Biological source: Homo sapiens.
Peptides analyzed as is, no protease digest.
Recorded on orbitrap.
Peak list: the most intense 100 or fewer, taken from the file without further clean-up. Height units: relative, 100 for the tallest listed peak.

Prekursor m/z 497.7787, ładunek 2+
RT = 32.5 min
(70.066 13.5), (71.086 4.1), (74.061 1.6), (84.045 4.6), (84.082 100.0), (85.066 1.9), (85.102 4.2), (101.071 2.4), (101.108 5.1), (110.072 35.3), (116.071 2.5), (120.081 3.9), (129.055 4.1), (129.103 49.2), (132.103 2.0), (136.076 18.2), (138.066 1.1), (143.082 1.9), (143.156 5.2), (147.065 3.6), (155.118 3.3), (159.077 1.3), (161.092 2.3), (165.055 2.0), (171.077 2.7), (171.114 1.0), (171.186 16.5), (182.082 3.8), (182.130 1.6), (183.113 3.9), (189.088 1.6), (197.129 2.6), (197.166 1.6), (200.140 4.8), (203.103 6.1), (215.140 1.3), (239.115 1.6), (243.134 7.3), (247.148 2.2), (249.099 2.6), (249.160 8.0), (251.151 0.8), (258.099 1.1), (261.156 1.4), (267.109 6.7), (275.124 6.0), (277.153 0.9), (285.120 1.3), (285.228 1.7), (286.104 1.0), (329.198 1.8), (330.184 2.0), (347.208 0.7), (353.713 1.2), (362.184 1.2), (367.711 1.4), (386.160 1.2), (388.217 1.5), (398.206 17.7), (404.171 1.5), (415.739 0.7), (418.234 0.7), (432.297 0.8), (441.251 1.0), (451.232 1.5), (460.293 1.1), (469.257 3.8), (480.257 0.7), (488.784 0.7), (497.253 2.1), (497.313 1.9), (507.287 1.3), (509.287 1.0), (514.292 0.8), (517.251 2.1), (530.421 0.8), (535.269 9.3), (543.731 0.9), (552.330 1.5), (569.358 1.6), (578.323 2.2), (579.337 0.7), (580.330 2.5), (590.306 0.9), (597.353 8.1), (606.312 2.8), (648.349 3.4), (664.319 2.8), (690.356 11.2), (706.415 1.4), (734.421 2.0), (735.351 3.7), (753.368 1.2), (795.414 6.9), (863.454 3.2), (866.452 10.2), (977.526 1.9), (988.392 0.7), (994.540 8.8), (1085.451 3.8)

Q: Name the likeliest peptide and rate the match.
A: KAFIHHEL
Estimated probability: 0.99

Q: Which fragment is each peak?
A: 84.045 -> immonium E-H2O, 84.082 -> immonium K-NH3, 101.108 -> a1, 110.072 -> immonium H, 120.081 -> immonium F, 132.103 -> y1, 182.130 -> b2-H2O, 183.113 -> b2-NH3, 200.140 -> b2, 243.134 -> y2-H2O, 329.198 -> b3-H2O, 330.184 -> b3-NH3, 347.208 -> b3, 367.711 -> b6^2, 386.160 -> int(HHE-H2O), 398.206 -> y3, 404.171 -> int(HHE), 432.297 -> a4, 460.293 -> b4, 469.257 -> int(AFIH), 517.251 -> y4-H2O, 535.269 -> y4, 569.358 -> a5, 579.337 -> b5-H2O, 580.330 -> b5-NH3, 597.353 -> b5, 648.349 -> y5, 706.415 -> a6, 734.421 -> b6, 795.414 -> y6, 863.454 -> b7, 866.452 -> y7

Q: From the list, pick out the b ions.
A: b2, b3, b4, b5, b6 and b7.